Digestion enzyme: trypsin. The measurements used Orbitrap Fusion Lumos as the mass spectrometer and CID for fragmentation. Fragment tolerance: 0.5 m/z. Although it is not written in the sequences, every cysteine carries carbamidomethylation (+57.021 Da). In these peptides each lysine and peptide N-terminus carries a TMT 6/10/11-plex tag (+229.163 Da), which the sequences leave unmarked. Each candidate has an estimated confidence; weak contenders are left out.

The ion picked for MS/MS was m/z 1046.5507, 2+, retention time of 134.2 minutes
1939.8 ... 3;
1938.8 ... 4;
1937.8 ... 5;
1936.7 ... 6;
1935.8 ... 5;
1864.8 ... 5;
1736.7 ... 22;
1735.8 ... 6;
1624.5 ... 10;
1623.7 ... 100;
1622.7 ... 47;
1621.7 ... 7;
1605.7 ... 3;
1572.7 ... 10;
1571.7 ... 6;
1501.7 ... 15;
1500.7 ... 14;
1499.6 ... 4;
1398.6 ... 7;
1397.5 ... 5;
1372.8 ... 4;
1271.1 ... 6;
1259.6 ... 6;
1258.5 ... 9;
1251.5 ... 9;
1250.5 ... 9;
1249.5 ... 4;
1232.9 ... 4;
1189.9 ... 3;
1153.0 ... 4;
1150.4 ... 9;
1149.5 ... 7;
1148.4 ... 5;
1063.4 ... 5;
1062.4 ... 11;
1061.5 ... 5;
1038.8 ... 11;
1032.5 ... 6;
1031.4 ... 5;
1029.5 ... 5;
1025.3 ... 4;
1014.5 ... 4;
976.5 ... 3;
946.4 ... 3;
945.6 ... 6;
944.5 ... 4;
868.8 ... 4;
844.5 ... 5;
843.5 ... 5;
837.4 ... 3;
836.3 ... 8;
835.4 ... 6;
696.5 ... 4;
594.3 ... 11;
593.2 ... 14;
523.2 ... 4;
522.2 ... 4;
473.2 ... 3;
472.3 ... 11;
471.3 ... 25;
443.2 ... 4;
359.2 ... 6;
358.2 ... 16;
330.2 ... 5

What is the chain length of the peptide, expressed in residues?
The peptide has 16 residues.

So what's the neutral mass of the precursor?
2091.087 Da; that is (m/z − 1.00728) times 2.

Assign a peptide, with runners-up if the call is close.
QLPQFTSPELEAPYSR
Estimated confidence: 0.99

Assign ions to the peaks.
471.3 (b2) | 358.2 (b1) | 593.2 (y5) | 1621.7 (y14) | 835.4 (y7) | 843.5 (b5) | 330.2 (a1) | 1031.4 (b7) | 1148.4 (y10) | 1061.5 (y9) | 944.5 (b6) | 696.5 (b4) | 1014.5 (b7-NH3) | 522.2 (y4) | 1499.6 (b11) | 443.2 (a2) | 1249.5 (y11)

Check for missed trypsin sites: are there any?
Missed sites: 0.

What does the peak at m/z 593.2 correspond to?
Identity of m/z 593.2: y5 - the last 5 residues (APYSR), charge 1+.

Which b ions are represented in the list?
b1, b2, b4, b5, b6, b7 and b11.

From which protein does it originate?
Vacuolar fusion protein MON1 homolog B (MON1B, Q7L1V2), residues 426 to 441.